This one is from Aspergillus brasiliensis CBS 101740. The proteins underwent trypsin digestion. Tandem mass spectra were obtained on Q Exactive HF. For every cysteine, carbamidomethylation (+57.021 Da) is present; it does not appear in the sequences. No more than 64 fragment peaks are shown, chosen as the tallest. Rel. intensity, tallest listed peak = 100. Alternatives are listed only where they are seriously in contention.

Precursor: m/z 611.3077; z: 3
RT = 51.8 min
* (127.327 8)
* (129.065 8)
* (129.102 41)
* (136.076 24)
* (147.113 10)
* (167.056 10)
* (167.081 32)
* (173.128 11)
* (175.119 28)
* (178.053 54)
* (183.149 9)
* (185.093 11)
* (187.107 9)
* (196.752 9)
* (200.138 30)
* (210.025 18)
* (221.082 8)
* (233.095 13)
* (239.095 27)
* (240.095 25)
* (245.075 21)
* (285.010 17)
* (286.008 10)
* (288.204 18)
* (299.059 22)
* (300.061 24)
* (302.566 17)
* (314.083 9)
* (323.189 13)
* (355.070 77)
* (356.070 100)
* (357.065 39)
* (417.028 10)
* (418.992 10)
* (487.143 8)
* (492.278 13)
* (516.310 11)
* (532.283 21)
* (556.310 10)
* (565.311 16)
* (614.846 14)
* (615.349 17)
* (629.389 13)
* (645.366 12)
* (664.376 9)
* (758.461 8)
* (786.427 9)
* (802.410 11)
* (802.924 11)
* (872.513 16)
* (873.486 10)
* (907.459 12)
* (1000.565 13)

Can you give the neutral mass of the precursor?
Multiplying (m/z − 1.00728) by 3 gives a neutral mass of 1830.901 Da.

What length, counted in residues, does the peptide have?
Peptide length = 15 residues.

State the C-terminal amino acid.
R, that is, arginine.

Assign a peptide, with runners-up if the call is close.
EMEDVVEQDKLVEIR (99%)

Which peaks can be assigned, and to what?
y1 175.12; y2 288.20; y4 516.31; y5 629.39; y7 872.51; y8 1000.57; y9^2+ 565.31; y10^2+ 614.85; y11^2+ 664.38; y13^2+ 786.43; y8-NH3^2+ 492.28; y9-H2O^2+ 556.31; b4-H2O 487.14; a2 233.10; y10^2+ 13C 615.35

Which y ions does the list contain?
y1, y2, y4, y5, y7, y8, y9, y10, y11 and y13.

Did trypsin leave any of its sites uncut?
1 in total, after K10.

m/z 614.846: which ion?
The peak at m/z 614.846 is y10^2+: the last 10 residues (VEQDKLVEIR), charge 2+.